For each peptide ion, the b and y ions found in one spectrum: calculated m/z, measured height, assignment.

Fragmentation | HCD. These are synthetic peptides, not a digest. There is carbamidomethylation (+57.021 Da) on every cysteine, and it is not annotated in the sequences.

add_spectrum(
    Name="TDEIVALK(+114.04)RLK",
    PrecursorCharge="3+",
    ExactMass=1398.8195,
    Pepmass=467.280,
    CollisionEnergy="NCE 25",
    ions=[(147.113, 5.0, "y1"), (217.082, 41.0, "b2"), (346.124, 16.0, "b3"), (386.264, 3.0, "y5++"), (421.782, 9.0, "y6++"), (459.209, 2.0, "b4"), (471.316, 43.0, "y7++"), (527.858, 36.0, "y8++"), (592.380, 100.0, "y9++"), (649.893, 63.0, "y10++"), (658.436, 3.0, "y4"), (771.520, 3.0, "y5"), (842.557, 5.0, "y6"), (941.625, 2.0, "y7")]
)

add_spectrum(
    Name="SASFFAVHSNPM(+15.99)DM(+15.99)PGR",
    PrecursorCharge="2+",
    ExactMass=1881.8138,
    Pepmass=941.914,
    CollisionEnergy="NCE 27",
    ions=[(159.076, 4.0, "b2"), (175.119, 6.0, "y1"), (246.108, 7.0, "b3"), (329.193, 25.0, "y3"), (393.177, 6.0, "b4"), (476.229, 57.0, "y4"), (540.245, 14.0, "b5"), (587.242, 31.0, "y10++"), (591.255, 4.0, "y5"), (611.282, 28.0, "b6"), (636.777, 19.0, "y11++"), (672.295, 20.0, "y12++"), (710.351, 16.0, "b7"), (745.829, 15.0, "y13++"), (819.364, 20.0, "y14++"), (835.344, 45.0, "y7"), (847.410, 45.0, "b8"), (862.880, 18.0, "y15++"), (934.442, 35.0, "b9"), (949.387, 26.0, "y8"), (1036.419, 64.0, "y9"), (1048.485, 32.0, "b10"), (1173.478, 100.0, "y10"), (1272.546, 29.0, "y11"), (1343.583, 22.0, "y12"), (1407.600, 31.0, "b13"), (1490.651, 9.0, "y13"), (1554.635, 9.0, "b14")]
)

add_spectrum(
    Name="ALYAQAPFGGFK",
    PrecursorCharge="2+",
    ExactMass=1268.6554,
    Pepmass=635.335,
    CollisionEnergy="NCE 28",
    ions=[(147.113, 4.0, "y1"), (185.128, 35.0, "b2"), (294.181, 3.0, "y2"), (326.676, 5.0, "y6++"), (348.192, 46.0, "b3"), (351.203, 3.0, "y3"), (408.224, 11.0, "y4"), (419.229, 13.0, "b4"), (426.224, 7.0, "y8++"), (543.274, 13.0, "y10++"), (547.287, 6.0, "b5"), (555.293, 3.0, "y5"), (618.325, 7.0, "b6"), (652.345, 100.0, "y6"), (723.382, 91.0, "y7"), (851.441, 64.0, "y8"), (922.478, 95.0, "y9"), (1085.542, 70.0, "y10")]
)

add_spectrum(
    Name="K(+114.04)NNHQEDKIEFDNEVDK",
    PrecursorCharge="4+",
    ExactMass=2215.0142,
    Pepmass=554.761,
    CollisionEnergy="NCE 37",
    ions=[(147.113, 52.0, "y1"), (246.121, 1.0, "b5+++"), (262.140, 100.0, "y2"), (302.650, 1.0, "y5++"), (357.188, 5.0, "b2"), (361.208, 43.0, "y3"), (433.199, 2.0, "b6++"), (433.698, 10.0, "y7++"), (471.231, 4.0, "b3"), (490.251, 24.0, "y4"), (554.761, 9.0, "y9++"), (582.604, 4.0, "y14+++"), (604.294, 44.0, "y5"), (608.290, 2.0, "b4"), (611.302, 6.0, "b9++"), (618.809, 12.0, "y10++"), (620.618, 2.0, "y15+++"), (658.633, 4.0, "y16+++"), (676.322, 5.0, "y11++"), (719.321, 46.0, "y6"), (740.844, 5.0, "y12++"), (804.873, 5.0, "y13++"), (806.871, 6.0, "b12++"), (865.391, 3.0, "b6"), (866.389, 63.0, "y7"), (873.402, 7.0, "y14++"), (980.418, 6.0, "b7"), (987.445, 3.0, "y16++"), (995.432, 50.0, "y8"), (1108.513, 17.0, "y9"), (1236.611, 3.0, "y10")]
)

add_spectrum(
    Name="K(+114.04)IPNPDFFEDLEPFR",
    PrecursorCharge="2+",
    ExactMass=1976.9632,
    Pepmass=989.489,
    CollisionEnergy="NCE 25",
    ions=[(356.229, 74.0, "b2"), (419.240, 10.0, "y3"), (548.283, 3.0, "y4"), (567.325, 12.0, "b4"), (661.367, 7.0, "y5"), (706.330, 10.0, "y11++"), (763.352, 3.0, "y12++"), (776.394, 4.0, "y6"), (779.405, 2.0, "b6"), (811.878, 99.0, "y13++"), (868.420, 7.0, "y14++"), (905.436, 4.0, "y7"), (926.473, 2.0, "b7"), (1052.505, 5.0, "y8"), (1199.573, 6.0, "y9"), (1411.653, 35.0, "y11"), (1525.696, 3.0, "y12"), (1559.738, 4.0, "b12"), (1622.749, 100.0, "y13")]
)

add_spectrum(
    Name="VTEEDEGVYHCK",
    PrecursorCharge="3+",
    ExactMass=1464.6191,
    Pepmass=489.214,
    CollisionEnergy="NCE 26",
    ions=[(147.113, 3.0, "y1"), (201.123, 22.0, "b2"), (304.136, 4.0, "y4++"), (307.143, 18.0, "y2"), (382.181, 6.0, "y6++"), (444.202, 15.0, "y3"), (446.703, 7.0, "y7++"), (504.216, 10.0, "y8++"), (568.737, 26.0, "y9++"), (574.235, 1.0, "b5"), (607.266, 35.0, "y4"), (633.259, 58.0, "y10++"), (683.783, 100.0, "y11++"), (706.334, 6.0, "y5"), (760.300, 4.0, "b7"), (763.356, 26.0, "y6"), (892.398, 11.0, "y7"), (1007.425, 17.0, "y8"), (1136.468, 14.0, "y9")]
)

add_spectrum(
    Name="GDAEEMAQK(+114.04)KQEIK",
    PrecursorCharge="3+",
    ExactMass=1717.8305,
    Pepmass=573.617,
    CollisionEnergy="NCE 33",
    ions=[(147.113, 23.0, "y1"), (173.056, 35.0, "b2"), (244.093, 23.0, "b3"), (260.197, 29.0, "y2"), (323.200, 1.0, "y5++"), (373.135, 7.0, "b4"), (389.239, 6.0, "y3"), (444.269, 5.0, "y6++"), (502.178, 2.0, "b5"), (508.298, 8.0, "y7++"), (517.298, 13.0, "y4"), (543.817, 41.0, "y8++"), (609.337, 64.0, "y9++"), (645.393, 17.0, "y5"), (673.858, 100.0, "y10++"), (738.380, 73.0, "y11++"), (773.898, 70.0, "y12++"), (831.412, 2.0, "y13++"), (887.531, 17.0, "y6"), (1015.589, 8.0, "y7"), (1086.627, 14.0, "y8"), (1217.667, 3.0, "y9")]
)

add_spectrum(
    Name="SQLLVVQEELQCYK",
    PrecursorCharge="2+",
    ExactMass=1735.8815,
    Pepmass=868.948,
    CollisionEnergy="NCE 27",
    ions=[(147.113, 6.0, "y1"), (216.098, 74.0, "b2"), (310.176, 7.0, "y2"), (329.182, 100.0, "b3"), (442.266, 51.0, "b4"), (470.207, 26.0, "y3"), (541.334, 38.0, "b5"), (598.265, 17.0, "y4"), (598.784, 2.0, "y9++"), (640.403, 11.0, "b6"), (711.349, 14.0, "y5"), (761.403, 3.0, "y12++"), (768.461, 2.0, "b7"), (840.392, 16.0, "y6"), (897.504, 3.0, "b8"), (969.435, 26.0, "y7"), (1026.547, 4.0, "b9"), (1097.493, 44.0, "y8"), (1139.631, 2.0, "b10"), (1196.562, 90.0, "y9"), (1295.630, 53.0, "y10"), (1408.714, 23.0, "y11"), (1521.798, 11.0, "y12")]
)

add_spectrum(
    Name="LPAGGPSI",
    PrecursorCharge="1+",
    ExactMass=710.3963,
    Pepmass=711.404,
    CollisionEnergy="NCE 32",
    ions=[(211.144, 18.0, "b2"), (219.134, 6.0, "y2"), (282.181, 9.0, "b3"), (316.187, 53.0, "y3"), (339.203, 10.0, "b4"), (373.208, 14.0, "y4"), (396.224, 26.0, "b5"), (430.230, 14.0, "y5"), (493.277, 2.0, "b6"), (501.267, 9.0, "y6"), (580.309, 14.0, "b7"), (598.320, 100.0, "y7")]
)

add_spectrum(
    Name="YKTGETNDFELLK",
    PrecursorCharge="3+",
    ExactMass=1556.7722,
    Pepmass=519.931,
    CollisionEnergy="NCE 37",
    ions=[(147.113, 100.0, "y1"), (260.197, 71.9, "y2"), (290.142, 3.5, "b5++"), (292.166, 38.6, "b2"), (325.200, 5.3, "y5++"), (373.281, 54.4, "y3"), (393.213, 8.8, "b3"), (450.235, 5.3, "b4"), (502.324, 59.7, "y4"), (579.277, 14.0, "b5"), (649.392, 52.6, "y5"), (680.325, 8.8, "b6"), (697.862, 3.5, "y12++"), (764.419, 50.9, "y6"), (794.368, 5.3, "b7"), (878.462, 17.5, "y7"), (909.395, 10.5, "b8"), (979.509, 3.5, "y8"), (1165.573, 3.5, "y10")]
)

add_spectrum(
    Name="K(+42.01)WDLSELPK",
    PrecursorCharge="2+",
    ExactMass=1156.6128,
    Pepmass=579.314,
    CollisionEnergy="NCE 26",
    ions=[(147.113, 3.0, "y1"), (244.166, 48.0, "y2"), (357.192, 33.0, "b2"), (357.250, 9.0, "y3"), (472.219, 20.0, "b3"), (486.292, 4.0, "y4"), (573.324, 18.0, "y5"), (585.303, 6.0, "b4"), (672.335, 1.0, "b5"), (686.408, 17.0, "y6"), (801.435, 100.0, "y7"), (914.462, 10.0, "b7"), (987.515, 29.0, "y8")]
)